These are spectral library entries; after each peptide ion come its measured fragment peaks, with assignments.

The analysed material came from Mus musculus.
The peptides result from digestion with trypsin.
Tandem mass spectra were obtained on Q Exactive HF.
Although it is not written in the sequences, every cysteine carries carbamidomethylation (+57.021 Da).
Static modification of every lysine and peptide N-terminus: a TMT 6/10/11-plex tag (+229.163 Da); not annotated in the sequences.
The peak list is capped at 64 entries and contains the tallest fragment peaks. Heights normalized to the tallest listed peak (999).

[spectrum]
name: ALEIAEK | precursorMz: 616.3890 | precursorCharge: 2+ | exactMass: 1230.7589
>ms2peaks
102.06:12 [imm E]
124.09:173
157.13:13 [int(IA-CO)]
173.15:51
175.16:35
176.16:50
185.13:12 [int(IA)]
186.15:56
188.16:124
201.09:12 [int(AE)]
215.14:29 [int(LE-CO)]
229.17:46
229.19:11
230.17:999 [cleaved tag]
243.13:51 [int(LE)]
248.18:11
273.21:240 [a1]
300.20:15
301.21:489 [b1]
302.59:18
313.24:12
314.17:13 [int(EIA)]
330.18:11
356.22:11 [int(LEI)]
376.28:369 [y1]
386.21:15
386.30:94 [a2]
393.23:72
414.29:235 [b2]
419.23:10
442.25:101
456.76:13
470.76:109
473.33:11
487.31:40 [y2-H2O]
490.29:11
505.32:187 [y2]
513.30:30
515.34:144 [a3]
527.30:17
542.33:17
543.33:719 [b3]
576.36:277 [y3]
603.37:10
628.42:68 [a4]
655.43:10
656.42:266 [b4]
689.44:180 [y4]
699.46:12 [a5]
704.42:12
727.46:149 [b5]
732.41:84
800.47:17 [y5-H2O]
818.48:95 [y5]
828.50:16 [a6]
856.50:91 [b6]
874.51:48
931.57:100 [y6]
1002.61:57
1056.63:31
1059.62:16
1073.64:105
1074.64:182
1076.65:111
Confidence in the match: 0.99